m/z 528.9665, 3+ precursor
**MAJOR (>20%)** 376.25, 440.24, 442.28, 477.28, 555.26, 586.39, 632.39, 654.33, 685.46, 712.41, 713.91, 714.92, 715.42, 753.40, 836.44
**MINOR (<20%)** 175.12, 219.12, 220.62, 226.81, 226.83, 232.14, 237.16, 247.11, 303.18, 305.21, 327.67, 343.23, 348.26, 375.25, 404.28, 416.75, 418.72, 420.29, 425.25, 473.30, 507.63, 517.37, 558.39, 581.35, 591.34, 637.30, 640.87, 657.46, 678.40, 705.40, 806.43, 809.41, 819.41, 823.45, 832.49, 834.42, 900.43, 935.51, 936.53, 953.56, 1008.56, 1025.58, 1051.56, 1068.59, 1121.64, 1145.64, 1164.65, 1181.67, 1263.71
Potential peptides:
1) [+304.2071]-APLVM[+15.9949]VVDHQR | 0.99
PTMs: a TMTpro tag on the N-terminus and oxidation on M5
Molecular formula: C63[13C]7H118N18[15N]2O19S
Precursor neutral mass: 1583.878 Da
Peak assignments: y1 = 175.12, int(VM[+15.9949]-CO) = 219.12, y3++ = 220.62, int(VM[+15.9949]) = 247.11, y2 = 303.18, whole tag = 305.21, y5++ = 327.67, a1 = 348.26, b1 = 376.25, y3 = 440.24, b2 = 473.30, p-CH4SO+++ = 507.63, y4 = 555.26, a3 = 558.39, b3 = 586.39, y5-NH3 = 637.30, y5 = 654.33, a4 = 657.46, b4 = 685.46, y6 = 753.40, b5 = 832.49, y7-CH4SO = 836.44, y7 = 900.43, y8-CH4SO = 935.51, y10-CH4SO = 1145.64

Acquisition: Digestion enzyme: trypsin. Instrument | Orbitrap Fusion Lumos.